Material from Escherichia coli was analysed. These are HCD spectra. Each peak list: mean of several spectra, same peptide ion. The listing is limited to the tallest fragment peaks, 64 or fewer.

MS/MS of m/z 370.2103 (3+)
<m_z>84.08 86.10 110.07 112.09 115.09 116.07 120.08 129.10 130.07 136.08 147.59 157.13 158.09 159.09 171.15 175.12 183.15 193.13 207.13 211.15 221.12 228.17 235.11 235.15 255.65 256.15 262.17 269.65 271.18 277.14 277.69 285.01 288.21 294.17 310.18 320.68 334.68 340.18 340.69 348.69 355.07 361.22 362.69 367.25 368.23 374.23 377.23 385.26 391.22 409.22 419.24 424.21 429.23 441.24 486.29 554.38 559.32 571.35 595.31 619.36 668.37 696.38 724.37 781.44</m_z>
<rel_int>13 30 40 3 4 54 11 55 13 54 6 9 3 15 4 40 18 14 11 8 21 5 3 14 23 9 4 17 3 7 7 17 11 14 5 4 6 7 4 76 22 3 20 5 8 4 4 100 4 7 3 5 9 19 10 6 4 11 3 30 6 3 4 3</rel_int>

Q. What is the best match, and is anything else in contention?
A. {"HRFPWPLR": "very high, 99%"}

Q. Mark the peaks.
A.
- 385.26: y3
- 175.12: y1
- 110.07: imm. H
- 86.10: imm. L/I
- 221.12: b3++
- 362.69: b5++
- 441.24: b3
- 183.15: int. PL-CO
- 269.65: b4++
- 159.09: imm. W
- 294.17: b2
- 193.13: y3++
- 120.08: imm. F
- 288.21: y2
- 486.29: y7++
- 368.23: y3-NH3
- 211.15: int. PL
- 277.14: b2-NH3
- 147.59: b2++
- 367.25: y3-H2O
- 424.21: b3-NH3
- 724.37: b5
- 696.38: a5
- 158.09: y1-NH3
- 112.09: imm. R-NH3
- 271.18: y2-NH3

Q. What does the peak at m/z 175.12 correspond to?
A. Peak at m/z 175.12, assigned y1: the last residue (R), charge 1+.